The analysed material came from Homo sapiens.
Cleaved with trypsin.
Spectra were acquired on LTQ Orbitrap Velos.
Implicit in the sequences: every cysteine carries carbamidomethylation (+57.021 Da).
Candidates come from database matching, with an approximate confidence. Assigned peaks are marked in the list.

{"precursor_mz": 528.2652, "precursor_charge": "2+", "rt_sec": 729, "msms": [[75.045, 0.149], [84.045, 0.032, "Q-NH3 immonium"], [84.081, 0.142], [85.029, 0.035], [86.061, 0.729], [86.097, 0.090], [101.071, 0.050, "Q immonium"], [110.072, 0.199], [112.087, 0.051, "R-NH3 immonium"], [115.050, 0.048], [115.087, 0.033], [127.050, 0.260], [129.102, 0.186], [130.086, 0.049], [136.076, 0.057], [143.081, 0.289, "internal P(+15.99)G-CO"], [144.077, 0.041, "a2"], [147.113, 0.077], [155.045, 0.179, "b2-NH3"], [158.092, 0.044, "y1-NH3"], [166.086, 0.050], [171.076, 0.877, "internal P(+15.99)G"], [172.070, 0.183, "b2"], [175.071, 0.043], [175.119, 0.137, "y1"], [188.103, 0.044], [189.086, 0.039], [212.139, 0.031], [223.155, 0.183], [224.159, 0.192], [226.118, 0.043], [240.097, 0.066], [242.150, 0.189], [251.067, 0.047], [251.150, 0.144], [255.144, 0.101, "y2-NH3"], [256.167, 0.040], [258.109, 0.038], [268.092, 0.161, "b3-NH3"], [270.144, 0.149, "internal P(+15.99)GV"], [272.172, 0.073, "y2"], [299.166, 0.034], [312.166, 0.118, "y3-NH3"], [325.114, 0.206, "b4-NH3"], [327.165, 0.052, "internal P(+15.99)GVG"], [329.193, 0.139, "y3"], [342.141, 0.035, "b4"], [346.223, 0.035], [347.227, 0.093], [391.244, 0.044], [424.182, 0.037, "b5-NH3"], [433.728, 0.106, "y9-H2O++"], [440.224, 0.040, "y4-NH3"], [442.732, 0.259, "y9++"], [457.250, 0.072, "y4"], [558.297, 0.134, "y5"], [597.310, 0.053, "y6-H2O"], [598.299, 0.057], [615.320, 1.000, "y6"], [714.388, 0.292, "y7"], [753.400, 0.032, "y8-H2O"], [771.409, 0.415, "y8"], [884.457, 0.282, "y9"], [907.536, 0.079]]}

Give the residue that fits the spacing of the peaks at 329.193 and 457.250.
The gap comes to 128.057. The residue that fits is glutamine (Q), residue mass 128.059.

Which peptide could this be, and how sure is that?
GNP(+15.99)GVGTQGPR
ID confidence: 90%

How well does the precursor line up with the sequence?
With a calculated m/z of 528.2651, the error comes to +0.3 ppm.

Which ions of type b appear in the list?
b2 and b4.

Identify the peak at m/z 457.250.
m/z 457.250 represents y4, namely the last 4 residues (QGPR), charge 1+.

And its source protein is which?
Collagen alpha-1(XIV) chain (COL14A1, Q05707), residues 1702 to 1712.